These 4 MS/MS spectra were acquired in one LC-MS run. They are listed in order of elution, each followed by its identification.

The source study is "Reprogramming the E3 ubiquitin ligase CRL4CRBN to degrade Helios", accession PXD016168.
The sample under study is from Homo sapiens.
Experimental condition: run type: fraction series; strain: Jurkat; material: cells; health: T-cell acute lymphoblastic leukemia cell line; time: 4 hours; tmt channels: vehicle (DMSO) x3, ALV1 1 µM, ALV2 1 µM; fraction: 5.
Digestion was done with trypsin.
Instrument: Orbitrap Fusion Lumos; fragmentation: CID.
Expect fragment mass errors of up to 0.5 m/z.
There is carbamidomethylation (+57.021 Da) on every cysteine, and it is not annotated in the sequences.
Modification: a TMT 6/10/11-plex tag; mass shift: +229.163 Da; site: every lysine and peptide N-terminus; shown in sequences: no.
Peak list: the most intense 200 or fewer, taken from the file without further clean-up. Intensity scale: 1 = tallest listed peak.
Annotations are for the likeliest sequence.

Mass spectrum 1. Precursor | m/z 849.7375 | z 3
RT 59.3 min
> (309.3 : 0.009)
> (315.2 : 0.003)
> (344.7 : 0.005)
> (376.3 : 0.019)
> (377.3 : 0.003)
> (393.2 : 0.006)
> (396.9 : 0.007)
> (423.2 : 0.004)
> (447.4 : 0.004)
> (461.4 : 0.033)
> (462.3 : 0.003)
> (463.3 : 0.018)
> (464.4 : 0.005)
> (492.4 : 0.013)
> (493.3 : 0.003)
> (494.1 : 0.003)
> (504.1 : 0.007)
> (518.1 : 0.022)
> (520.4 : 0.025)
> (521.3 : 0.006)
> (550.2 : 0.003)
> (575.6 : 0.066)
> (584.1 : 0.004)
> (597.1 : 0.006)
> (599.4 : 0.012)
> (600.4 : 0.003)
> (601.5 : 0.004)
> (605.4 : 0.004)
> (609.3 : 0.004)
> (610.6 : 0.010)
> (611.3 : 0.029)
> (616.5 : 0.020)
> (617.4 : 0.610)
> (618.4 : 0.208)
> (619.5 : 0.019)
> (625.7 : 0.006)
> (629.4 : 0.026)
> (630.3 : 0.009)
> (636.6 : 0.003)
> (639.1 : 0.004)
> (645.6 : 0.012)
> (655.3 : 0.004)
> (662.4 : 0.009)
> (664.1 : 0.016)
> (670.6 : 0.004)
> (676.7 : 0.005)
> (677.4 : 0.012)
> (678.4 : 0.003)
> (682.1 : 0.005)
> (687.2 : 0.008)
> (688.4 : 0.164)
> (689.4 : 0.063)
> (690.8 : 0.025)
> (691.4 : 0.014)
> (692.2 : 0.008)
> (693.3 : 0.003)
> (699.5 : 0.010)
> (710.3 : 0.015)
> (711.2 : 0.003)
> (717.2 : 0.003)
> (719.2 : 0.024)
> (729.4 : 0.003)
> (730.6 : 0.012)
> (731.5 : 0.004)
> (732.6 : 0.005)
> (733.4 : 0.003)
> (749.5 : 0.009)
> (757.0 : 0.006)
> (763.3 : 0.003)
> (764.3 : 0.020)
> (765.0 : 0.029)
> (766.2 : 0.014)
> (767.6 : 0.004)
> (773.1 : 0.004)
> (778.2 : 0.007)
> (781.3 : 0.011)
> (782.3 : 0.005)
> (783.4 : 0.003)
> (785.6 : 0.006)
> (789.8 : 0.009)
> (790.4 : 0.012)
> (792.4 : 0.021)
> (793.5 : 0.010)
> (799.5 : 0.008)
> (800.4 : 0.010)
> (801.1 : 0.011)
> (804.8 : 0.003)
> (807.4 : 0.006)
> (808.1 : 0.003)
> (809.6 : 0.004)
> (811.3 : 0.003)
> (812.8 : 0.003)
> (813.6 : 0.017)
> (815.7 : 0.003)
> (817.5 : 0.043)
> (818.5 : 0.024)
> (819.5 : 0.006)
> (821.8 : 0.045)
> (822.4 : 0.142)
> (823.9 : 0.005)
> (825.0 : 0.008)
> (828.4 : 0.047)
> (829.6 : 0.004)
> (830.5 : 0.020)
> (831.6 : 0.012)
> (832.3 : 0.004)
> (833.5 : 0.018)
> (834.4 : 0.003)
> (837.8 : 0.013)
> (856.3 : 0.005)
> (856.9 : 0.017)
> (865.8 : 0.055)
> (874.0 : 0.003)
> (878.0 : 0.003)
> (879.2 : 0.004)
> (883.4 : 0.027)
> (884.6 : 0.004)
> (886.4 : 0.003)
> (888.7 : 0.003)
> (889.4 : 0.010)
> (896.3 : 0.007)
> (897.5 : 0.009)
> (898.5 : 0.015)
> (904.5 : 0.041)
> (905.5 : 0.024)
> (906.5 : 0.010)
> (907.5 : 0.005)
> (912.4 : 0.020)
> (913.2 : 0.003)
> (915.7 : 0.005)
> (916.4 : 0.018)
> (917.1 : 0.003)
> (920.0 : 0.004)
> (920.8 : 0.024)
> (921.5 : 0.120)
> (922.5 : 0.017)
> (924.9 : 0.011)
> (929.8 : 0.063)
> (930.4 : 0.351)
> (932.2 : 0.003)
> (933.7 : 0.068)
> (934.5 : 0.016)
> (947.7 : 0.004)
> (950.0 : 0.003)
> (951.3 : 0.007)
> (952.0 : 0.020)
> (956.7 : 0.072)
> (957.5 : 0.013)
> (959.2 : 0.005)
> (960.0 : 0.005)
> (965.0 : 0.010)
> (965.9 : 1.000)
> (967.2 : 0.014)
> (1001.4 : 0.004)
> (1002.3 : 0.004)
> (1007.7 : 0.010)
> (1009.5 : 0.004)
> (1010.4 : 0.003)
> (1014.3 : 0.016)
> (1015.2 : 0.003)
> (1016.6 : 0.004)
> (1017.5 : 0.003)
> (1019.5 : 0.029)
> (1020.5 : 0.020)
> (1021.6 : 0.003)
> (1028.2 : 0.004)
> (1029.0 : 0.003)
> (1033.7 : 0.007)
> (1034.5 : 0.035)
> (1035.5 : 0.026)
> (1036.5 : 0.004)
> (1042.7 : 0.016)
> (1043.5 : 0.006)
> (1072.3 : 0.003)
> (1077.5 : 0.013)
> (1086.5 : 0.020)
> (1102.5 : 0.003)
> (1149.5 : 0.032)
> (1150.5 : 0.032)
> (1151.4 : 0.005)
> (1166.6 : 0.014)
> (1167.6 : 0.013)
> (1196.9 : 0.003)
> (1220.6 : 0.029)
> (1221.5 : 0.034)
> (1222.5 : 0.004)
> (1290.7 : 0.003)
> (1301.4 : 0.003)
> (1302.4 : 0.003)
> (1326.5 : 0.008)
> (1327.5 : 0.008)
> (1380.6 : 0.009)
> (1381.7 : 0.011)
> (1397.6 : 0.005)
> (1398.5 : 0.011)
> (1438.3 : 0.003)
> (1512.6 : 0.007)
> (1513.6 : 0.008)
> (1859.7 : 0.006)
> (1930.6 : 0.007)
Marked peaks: [(520.4, "y3"), (617.4, "y4"), (688.4, "y5"), (817.5, "y6"), (904.5, "y7"), (629.4, "b3"), (792.4, "b4"), (921.5, "b5"), (461.4, "b5²⁺"), (1034.5, "b6"), (518.1, "b6²⁺"), (1149.5, "b7"), (1220.6, "b8"), (821.8, "b11²⁺"), (929.8, "b13²⁺"), (965.9, "b14²⁺"), (920.8, "b13-H2O²⁺"), (521.3, "y3 isotope"), (618.4, "y4 isotope"), (630.3, "b3 isotope"), (689.4, "y5 isotope"), (793.5, "b4 isotope"), (818.5, "y6 isotope"), (905.5, "y7 isotope"), (922.5, "b5 isotope"), (1035.5, "b6 isotope")]
Sequence: YVHYEIDACM[Oxidation]DSEAPGSK as its M+1 isotope
Estimated confidence: very high
Other candidates: nothing close

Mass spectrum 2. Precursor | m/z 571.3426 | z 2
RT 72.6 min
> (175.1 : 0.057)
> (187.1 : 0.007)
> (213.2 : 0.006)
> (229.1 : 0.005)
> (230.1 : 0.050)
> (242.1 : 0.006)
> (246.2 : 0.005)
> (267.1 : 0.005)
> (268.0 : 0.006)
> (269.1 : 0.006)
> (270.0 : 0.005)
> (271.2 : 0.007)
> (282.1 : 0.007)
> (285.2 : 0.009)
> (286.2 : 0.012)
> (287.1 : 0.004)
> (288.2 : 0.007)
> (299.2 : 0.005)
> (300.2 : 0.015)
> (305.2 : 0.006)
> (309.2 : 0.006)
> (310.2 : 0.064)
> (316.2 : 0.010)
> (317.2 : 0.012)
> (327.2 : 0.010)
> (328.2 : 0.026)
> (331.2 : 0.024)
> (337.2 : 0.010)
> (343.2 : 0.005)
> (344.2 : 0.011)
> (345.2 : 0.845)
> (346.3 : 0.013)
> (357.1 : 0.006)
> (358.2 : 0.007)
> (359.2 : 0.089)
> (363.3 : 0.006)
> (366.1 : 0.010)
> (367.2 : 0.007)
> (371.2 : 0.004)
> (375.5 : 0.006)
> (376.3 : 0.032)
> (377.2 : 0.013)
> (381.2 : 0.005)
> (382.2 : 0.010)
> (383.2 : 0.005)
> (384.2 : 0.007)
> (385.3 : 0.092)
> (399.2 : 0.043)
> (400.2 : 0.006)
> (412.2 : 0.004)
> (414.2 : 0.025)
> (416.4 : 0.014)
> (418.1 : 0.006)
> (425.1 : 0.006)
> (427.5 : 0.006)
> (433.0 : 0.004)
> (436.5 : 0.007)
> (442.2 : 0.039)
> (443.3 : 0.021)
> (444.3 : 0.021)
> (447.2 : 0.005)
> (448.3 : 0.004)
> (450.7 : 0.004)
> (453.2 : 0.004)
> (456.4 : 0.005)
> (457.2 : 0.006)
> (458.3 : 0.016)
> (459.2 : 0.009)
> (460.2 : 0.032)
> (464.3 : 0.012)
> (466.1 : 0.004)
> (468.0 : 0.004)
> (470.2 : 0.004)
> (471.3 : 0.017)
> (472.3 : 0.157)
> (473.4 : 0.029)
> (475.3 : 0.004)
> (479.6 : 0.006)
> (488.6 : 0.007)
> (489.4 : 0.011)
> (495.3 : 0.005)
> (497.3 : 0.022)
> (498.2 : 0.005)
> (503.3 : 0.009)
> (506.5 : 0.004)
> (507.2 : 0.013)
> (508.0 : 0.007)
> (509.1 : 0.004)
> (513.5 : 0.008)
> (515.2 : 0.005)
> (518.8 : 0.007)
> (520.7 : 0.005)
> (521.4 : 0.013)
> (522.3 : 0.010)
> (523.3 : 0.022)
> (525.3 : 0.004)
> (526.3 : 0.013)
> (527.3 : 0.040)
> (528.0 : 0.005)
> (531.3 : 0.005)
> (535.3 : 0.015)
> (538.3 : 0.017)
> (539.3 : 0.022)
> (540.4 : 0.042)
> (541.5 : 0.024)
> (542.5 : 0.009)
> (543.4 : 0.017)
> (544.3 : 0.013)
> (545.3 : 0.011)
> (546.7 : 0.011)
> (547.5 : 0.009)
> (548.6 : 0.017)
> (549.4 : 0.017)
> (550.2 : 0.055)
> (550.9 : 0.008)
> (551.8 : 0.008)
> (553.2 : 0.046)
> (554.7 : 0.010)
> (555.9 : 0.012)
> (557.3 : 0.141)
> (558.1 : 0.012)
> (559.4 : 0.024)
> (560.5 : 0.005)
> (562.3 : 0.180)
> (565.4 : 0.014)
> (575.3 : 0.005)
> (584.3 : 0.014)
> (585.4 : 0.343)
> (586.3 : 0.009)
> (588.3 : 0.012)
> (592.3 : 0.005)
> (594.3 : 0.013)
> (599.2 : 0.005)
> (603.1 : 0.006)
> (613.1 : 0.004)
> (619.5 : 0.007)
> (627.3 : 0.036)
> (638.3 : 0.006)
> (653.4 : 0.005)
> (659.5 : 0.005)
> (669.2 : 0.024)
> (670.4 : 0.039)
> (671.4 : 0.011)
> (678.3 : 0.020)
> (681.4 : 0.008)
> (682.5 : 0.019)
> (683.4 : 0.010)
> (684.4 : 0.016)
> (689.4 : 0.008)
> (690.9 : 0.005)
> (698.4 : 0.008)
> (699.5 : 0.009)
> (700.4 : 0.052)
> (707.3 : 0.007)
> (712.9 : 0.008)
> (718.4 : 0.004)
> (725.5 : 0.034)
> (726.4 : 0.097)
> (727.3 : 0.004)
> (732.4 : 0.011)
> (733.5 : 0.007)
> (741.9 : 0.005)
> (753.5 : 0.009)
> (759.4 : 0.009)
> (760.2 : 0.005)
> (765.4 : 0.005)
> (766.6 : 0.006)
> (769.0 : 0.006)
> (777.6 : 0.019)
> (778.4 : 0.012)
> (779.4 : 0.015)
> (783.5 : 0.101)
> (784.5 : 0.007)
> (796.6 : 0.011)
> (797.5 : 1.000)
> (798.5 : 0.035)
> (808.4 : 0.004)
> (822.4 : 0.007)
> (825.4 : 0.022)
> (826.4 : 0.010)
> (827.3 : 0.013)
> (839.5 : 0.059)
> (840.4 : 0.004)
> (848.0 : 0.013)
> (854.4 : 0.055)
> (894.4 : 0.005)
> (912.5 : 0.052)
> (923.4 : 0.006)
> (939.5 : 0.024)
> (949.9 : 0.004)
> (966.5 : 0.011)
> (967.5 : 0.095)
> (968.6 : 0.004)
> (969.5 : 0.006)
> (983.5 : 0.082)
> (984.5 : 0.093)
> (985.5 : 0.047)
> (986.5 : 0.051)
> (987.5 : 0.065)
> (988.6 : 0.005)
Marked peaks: [(175.1, "y1"), (345.2, "y3"), (460.2, "y4"), (557.3, "y5"), (670.4, "y6"), (783.5, "y7"), (359.2, "b1"), (472.3, "b2"), (585.4, "b3"), (797.5, "b5"), (854.4, "b6"), (967.5, "b7"), (328.2, "y3-NH3"), (442.2, "y4-H2O"), (539.3, "y5-H2O"), (540.4, "y5-NH3"), (331.2, "a1"), (444.3, "a2"), (939.5, "a7"), (562.3, "precursor-H2O²⁺"), (473.4, "b2 isotope"), (558.1, "y5 isotope"), (586.3, "b3 isotope"), (671.4, "y6 isotope"), (784.5, "y7 isotope"), (798.5, "b5 isotope"), (968.6, "b7 isotope")]
Sequence: ELLPN[Deamidated]GLR
Estimated confidence: very high
Other candidates: nothing close

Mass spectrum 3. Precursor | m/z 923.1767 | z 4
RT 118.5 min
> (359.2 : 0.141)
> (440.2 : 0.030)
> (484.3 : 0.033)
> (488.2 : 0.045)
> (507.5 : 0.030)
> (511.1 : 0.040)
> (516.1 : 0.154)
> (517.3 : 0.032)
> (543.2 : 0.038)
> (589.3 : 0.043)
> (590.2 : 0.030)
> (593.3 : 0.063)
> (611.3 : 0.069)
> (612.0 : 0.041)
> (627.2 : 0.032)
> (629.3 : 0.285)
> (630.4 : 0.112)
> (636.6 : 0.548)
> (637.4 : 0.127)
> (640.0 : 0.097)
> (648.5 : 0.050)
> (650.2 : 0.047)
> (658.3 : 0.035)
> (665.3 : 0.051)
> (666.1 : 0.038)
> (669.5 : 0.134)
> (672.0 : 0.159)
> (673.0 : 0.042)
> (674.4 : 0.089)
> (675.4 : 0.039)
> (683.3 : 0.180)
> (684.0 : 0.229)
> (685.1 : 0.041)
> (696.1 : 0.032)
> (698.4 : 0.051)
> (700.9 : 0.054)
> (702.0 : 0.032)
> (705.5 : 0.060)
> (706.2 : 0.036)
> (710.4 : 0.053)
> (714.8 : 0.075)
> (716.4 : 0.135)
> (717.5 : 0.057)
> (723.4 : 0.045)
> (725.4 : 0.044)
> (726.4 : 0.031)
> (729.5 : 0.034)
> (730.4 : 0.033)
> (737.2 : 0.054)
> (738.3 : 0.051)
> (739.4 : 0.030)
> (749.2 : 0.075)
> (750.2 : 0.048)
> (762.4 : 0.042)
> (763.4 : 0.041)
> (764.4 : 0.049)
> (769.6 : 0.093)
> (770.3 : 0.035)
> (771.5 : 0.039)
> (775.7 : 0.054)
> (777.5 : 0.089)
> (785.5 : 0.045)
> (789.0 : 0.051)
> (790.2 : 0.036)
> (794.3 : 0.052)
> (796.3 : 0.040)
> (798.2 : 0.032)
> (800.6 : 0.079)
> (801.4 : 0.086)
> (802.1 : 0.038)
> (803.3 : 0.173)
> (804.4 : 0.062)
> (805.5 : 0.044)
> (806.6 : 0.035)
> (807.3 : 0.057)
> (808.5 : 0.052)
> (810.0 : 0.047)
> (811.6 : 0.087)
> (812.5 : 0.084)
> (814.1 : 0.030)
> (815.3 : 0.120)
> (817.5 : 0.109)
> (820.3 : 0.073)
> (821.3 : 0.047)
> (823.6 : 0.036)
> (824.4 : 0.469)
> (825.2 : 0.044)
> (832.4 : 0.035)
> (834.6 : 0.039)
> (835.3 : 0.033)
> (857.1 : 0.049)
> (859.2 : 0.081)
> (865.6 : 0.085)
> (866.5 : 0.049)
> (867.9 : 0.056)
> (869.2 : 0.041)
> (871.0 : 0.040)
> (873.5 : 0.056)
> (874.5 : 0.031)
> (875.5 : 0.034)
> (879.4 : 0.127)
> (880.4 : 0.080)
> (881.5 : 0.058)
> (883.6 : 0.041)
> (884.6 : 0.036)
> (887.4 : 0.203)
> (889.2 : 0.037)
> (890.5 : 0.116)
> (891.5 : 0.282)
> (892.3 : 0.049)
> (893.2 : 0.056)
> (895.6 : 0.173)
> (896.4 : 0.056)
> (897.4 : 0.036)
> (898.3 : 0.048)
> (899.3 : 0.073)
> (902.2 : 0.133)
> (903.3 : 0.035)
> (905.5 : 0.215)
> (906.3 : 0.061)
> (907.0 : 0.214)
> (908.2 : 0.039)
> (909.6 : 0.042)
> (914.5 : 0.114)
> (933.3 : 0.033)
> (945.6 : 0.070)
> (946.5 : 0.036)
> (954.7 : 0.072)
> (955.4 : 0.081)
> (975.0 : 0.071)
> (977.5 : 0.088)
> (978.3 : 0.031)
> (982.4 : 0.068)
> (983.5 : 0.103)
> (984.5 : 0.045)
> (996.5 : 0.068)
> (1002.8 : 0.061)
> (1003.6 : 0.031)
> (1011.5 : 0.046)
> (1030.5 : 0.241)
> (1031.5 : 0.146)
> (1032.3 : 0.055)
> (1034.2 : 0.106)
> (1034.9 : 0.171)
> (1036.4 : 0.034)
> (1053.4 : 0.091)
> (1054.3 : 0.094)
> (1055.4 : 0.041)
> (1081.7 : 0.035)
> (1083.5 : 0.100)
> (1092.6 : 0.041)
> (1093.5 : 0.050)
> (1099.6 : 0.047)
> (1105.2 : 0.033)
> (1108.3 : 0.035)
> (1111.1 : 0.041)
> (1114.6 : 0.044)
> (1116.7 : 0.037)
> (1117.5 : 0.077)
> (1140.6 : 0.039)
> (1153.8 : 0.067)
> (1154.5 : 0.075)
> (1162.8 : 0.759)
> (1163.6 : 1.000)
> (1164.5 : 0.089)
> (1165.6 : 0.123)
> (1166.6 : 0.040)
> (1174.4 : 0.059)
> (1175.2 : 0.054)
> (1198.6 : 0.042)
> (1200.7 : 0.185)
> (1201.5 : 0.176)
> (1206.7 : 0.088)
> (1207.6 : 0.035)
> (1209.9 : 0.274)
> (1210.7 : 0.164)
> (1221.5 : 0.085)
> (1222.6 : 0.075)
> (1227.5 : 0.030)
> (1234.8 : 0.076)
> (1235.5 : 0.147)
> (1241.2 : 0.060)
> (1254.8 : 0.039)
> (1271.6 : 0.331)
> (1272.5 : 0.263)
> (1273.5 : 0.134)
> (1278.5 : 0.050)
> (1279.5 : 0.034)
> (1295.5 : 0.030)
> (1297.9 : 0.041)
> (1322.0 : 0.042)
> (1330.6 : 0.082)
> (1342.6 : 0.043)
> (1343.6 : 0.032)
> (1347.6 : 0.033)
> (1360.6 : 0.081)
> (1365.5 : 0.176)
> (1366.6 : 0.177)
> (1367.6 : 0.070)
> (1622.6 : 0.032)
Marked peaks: [(359.2, "y3"), (589.3, "y5"), (749.2, "y6"), (820.3, "y7"), (933.3, "y8"), (1030.5, "y9"), (1117.5, "y10"), (1271.6, "y12"), (636.6, "y12²⁺"), (1342.6, "y13"), (891.5, "y18²⁺"), (1034.2, "y21²⁺"), (1162.8, "y23²⁺"), (629.3, "b4"), (716.4, "b5"), (890.5, "b7"), (977.5, "b8"), (1221.5, "b10"), (1278.5, "b11"), (1365.5, "b12"), (1330.6, "b26²⁺"), (803.3, "b6 or y7-NH3"), (630.4, "b4 isotope"), (717.5, "b5 isotope"), (821.3, "y7 isotope"), (1031.5, "y9 isotope"), (1222.6, "b10 isotope"), (1272.5, "y12 isotope"), (1279.5, "b11 isotope"), (1343.6, "y13 isotope"), (1366.6, "b12 isotope")]
Sequence: SQALSSSSDEGSPCPGMGGPLDAPGSPLACTEPSR as its M+1 isotope
Estimated confidence: very high
Other candidates: nothing close

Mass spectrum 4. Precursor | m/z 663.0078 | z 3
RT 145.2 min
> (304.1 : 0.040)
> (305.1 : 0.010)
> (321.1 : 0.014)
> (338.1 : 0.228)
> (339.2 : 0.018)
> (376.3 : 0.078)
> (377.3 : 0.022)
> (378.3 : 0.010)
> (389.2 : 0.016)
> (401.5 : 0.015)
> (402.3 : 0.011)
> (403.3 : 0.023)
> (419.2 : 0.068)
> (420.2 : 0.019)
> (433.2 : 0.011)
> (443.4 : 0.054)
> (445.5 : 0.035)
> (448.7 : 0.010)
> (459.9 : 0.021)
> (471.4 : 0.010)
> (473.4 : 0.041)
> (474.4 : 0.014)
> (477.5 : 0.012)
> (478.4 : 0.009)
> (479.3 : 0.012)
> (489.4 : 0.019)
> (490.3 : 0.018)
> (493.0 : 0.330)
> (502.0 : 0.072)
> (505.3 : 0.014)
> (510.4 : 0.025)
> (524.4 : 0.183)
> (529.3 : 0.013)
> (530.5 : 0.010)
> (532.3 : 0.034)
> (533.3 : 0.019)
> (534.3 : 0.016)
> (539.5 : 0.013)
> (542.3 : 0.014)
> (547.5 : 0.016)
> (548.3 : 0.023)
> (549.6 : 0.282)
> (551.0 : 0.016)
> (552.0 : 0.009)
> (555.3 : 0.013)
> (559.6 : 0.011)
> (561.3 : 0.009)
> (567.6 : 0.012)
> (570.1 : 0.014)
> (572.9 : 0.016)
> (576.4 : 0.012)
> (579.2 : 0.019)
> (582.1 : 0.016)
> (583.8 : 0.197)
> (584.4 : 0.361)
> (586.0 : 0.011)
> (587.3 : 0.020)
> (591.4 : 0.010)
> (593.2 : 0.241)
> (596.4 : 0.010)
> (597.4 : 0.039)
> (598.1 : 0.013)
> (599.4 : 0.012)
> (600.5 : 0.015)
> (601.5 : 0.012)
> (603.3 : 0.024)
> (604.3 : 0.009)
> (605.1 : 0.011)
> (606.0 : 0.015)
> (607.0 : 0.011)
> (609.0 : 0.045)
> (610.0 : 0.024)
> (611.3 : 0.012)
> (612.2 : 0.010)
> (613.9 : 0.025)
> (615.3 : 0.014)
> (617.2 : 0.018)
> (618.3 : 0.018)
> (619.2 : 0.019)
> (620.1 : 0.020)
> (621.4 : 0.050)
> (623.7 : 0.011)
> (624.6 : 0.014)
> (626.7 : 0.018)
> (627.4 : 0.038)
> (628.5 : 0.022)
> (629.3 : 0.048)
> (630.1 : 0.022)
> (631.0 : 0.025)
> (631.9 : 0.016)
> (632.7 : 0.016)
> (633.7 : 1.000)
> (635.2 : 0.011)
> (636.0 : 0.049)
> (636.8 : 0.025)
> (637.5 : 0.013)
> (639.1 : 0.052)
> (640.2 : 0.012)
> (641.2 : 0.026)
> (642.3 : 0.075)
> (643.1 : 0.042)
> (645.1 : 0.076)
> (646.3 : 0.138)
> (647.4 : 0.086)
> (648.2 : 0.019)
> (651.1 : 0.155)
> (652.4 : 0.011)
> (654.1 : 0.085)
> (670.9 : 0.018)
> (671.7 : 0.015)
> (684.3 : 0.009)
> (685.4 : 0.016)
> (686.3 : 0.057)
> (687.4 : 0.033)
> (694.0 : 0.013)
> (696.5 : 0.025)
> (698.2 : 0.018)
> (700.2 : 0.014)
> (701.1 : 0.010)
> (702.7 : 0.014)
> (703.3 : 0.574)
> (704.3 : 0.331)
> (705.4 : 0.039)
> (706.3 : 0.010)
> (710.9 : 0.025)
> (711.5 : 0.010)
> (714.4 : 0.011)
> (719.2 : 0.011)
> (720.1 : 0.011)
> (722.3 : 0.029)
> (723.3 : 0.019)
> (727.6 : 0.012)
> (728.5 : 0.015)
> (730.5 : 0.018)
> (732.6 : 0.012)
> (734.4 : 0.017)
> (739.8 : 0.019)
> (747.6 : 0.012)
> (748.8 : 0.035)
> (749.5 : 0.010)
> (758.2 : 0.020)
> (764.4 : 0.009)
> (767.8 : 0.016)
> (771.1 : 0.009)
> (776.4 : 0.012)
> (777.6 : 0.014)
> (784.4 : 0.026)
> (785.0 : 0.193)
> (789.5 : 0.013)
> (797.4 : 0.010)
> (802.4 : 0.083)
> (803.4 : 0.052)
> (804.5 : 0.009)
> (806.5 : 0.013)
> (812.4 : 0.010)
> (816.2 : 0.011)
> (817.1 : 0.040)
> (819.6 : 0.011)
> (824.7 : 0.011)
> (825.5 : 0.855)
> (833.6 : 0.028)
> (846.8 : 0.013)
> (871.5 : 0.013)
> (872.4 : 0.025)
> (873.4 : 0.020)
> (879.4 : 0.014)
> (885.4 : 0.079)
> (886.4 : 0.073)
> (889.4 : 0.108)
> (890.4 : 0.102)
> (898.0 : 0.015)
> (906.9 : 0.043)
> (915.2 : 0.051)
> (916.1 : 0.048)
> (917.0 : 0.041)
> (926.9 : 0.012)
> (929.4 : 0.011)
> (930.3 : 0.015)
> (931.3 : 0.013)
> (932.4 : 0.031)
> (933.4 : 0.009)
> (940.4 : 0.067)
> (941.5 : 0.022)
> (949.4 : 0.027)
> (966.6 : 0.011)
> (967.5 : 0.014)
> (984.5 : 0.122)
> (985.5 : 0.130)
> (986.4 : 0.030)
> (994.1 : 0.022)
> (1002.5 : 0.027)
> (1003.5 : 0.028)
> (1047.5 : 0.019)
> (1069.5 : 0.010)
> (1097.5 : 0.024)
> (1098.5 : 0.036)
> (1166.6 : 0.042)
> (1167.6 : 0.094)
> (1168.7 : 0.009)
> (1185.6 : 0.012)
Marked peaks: [(304.1, "y2"), (419.2, "y3"), (532.3, "y4"), (646.3, "y5"), (703.3, "y6"), (802.4, "y7"), (889.4, "y8"), (1002.5, "y9"), (722.3, "b4"), (885.4, "b5"), (984.5, "b6"), (1097.5, "b7"), (549.6, "b7²⁺"), (985.5, "y9-NH3"), (1166.6, "b8-H2O"), (583.8, "b8-H2O²⁺"), (493.0, "b6²⁺ or y9-H2O²⁺"), (593.2, "b3 or b8²⁺"), (420.2, "y3 isotope"), (704.3, "y6 isotope"), (803.4, "y7 isotope"), (986.4, "y9-NH3 isotope")]
Sequence: AYEEYVLSVGNLDER as its M+1 isotope
Estimated confidence: very high
Other candidates: nothing close